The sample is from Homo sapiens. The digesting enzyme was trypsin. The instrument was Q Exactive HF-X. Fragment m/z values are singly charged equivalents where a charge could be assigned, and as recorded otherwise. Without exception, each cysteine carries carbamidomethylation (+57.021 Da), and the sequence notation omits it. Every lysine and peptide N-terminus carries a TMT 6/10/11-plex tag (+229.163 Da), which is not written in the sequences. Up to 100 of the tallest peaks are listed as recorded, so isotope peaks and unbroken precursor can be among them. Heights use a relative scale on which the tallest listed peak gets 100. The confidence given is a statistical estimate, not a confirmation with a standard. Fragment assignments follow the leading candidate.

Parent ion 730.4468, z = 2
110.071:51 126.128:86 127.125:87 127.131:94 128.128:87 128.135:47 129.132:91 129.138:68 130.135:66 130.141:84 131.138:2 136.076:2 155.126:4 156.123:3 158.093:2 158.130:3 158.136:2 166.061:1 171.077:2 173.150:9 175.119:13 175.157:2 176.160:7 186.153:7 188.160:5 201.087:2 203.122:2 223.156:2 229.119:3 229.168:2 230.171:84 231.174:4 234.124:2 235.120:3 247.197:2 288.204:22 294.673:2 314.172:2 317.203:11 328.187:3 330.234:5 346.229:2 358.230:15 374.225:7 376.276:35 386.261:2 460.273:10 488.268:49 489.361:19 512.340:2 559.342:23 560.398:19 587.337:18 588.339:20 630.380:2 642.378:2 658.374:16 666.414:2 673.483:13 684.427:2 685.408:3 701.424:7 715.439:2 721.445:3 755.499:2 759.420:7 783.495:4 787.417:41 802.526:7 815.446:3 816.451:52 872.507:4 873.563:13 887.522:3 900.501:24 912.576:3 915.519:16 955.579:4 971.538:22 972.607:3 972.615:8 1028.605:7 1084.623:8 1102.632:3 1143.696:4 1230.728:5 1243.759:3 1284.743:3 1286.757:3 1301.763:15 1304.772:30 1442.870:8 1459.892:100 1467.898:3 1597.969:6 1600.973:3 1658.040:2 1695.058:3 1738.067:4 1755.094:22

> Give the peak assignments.
126.128: reporter | 127.125: reporter | 127.131: reporter | 128.128: reporter | 128.135: reporter | 129.132: reporter | 129.138: reporter | 130.135: reporter | 130.141: reporter | 131.138: reporter | 230.171: whole tag | 231.174: whole tag iso1 | 314.172: int AEL | 317.203: b1 | 346.229: a2 | 374.225: b2 | 376.276: y1 | 460.273: a3 | 488.268: b3 | 489.361: y2 | 559.342: a4 | 560.398: y3 | 587.337: b4 | 630.380: a5 | 658.374: b5 | 673.483: y4 | 721.445: p-H2O++ | 759.420: a6 | 787.417: b6 | 802.526: y5 | 872.507: a7 | 873.563: y6 | 900.501: b7 | 971.538: b8 | 1084.623: b9 | 1143.696: y9 | 1459.892: p

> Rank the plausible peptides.
SGNVAELALK
Est. probability: 99%

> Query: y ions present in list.
y1, y2, y3, y4, y5, y6 and y9.

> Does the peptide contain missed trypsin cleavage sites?
No.